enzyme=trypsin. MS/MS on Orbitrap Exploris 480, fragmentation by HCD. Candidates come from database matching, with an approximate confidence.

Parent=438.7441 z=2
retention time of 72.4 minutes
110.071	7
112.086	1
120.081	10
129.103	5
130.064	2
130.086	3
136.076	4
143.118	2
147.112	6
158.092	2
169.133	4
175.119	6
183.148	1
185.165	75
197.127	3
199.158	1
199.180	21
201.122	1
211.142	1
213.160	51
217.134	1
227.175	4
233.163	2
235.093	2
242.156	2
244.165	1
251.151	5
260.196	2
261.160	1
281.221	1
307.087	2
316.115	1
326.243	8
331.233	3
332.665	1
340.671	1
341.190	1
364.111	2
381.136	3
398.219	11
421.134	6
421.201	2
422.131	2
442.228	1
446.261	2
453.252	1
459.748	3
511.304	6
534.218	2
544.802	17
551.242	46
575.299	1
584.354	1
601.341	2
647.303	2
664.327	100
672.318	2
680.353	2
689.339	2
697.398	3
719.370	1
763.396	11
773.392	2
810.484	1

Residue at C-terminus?
Arginine, R.

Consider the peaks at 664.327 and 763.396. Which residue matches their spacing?
The spacing of 99.069 matches valine (V), whose residue mass is 99.068.

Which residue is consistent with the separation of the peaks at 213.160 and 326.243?
That is a gap of 113.083, so it matches leucine or isoleucine (L/I) (residue mass 113.084).

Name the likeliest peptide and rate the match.
LVLIGGC[+45.9877]R
Reliability: fairly high, 95%

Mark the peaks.
y6 at 664.327 | a2 at 185.165 | b2 at 213.160 | y5 at 551.242 | int. LI-CO at 199.180 | y7 at 763.396 | b3 at 326.243 | y1 at 175.119 | y4-NH3 at 421.134 | int. LI at 227.175 | y3 at 381.136 | y6-NH3 at 647.303 | y5-NH3 at 534.218 | y2-NH3 at 307.087 | y1-NH3 at 158.092 | y3-NH3 at 364.111 | imm R-NH3 at 112.086 | y6++ at 332.665
Probable second peptide in the scan: IHFLLNEDALK/3 at m/z 438.25, with y1 at 147.112 | b2 at 251.151 | y2 at 260.196 | y3 at 331.233 | b3 at 398.219 | y4 at 446.261 | b4 at 511.304 | y5 at 575.299